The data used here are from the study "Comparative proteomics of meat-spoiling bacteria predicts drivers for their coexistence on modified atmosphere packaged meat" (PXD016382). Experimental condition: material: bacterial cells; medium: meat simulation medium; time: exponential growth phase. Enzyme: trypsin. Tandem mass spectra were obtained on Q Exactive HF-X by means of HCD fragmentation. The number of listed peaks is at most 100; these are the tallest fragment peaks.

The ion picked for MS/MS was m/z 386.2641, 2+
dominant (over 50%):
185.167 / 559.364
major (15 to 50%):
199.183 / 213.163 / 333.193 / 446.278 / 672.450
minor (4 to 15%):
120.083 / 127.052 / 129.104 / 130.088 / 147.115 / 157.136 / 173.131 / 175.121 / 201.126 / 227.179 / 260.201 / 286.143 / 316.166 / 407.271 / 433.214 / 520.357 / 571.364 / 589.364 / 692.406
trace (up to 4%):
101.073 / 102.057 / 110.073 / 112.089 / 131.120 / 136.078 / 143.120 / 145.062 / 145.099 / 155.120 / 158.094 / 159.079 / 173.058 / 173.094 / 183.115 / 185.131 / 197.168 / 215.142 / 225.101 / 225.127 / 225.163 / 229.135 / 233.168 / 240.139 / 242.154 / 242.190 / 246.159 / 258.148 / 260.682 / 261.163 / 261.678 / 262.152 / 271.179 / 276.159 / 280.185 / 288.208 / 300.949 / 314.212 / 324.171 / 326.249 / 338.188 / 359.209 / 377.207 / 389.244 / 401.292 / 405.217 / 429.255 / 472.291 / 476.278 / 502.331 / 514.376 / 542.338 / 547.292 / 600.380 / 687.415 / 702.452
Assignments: 559.364 y5, 185.167 a2, 446.278 y4, 213.163 b2, 333.193 y3, 199.183 internal LI-CO, 672.450 y6, 175.121 y1, 173.131 internal LS-CO, 201.126 internal LS, 227.179 internal LI, 316.166 y3-NH3, 158.094 y1-NH3, 326.249 b3, 542.338 y5-NH3, 229.135 y2-NH3, 246.159 y2, 314.212 internal ILS, 183.115 internal LS-H2O, 429.255 y4-NH3, 280.185 y5^2+, 112.089 immonium R-NH3, 271.179 y5-H2O^2+, 159.079 internal SA
ID: VLILSAR (confident)
Elemental formula: C35H66N10O9 | Precursor error: +15.8 ppm | Bond coverage: 6 of 6 | Observed mass: 770.514 Da | Order not shown by the fragments: none
Probable co-eluting peptide: ALSILEK (2+, m/z 387.25): 147.115 y1, 185.131 b2, 276.159 y2, 389.244 y3, 502.331 y4, 589.364 y5, 702.452 y6